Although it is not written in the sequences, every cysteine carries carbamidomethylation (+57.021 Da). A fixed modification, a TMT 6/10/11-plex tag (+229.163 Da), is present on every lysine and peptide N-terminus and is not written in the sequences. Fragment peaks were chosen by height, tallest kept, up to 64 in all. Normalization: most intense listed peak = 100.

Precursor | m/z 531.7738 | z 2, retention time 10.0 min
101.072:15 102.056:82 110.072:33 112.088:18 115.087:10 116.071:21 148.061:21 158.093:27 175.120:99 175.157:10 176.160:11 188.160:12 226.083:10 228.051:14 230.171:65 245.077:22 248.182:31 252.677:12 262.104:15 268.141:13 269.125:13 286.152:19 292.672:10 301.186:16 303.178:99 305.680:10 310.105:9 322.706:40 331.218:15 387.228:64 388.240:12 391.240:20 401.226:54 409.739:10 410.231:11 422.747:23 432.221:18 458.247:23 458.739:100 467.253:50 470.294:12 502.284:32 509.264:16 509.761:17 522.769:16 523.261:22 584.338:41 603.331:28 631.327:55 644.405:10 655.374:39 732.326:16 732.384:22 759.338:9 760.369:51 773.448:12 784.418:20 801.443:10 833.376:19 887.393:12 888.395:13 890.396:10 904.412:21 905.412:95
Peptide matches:
1. TGNEEQR | very likely
Mods: only the fixed ones | Formula: C39[13C]4H72N13[15N]O17 | Precursor mass error: +2.5 ppm | Backbone bonds with an ion: 6 of 6 | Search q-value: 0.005 | From protein: Phospholipid scramblase 1 (Plscr1, Q9JJ00) | Residues: 317-323 | Taxon: Mus musculus | Measured neutral mass: 1061.533 Da
Peak annotations:
y1 175.120
y2 303.178
E immonium 102.056
tag ion 230.171
b4 631.327
b5 760.369
b3 502.284
a4 603.331
y1-NH3 158.093
prec-NH3++ 523.261
y2-NH3 286.152
R-NH3 immonium 112.088
y3 432.221
prec-H2O++ 522.769
y6 732.326
b1 331.218
Q immonium 101.072
b2 388.240

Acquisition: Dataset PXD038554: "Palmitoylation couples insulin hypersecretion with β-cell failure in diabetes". Sample origin: Mus musculus. Experimental condition: material: pancreatic islets; extract: acyl-RAC palmitoylated protein enrichment. Enzyme: trypsin. Recorded on Q Exactive HF.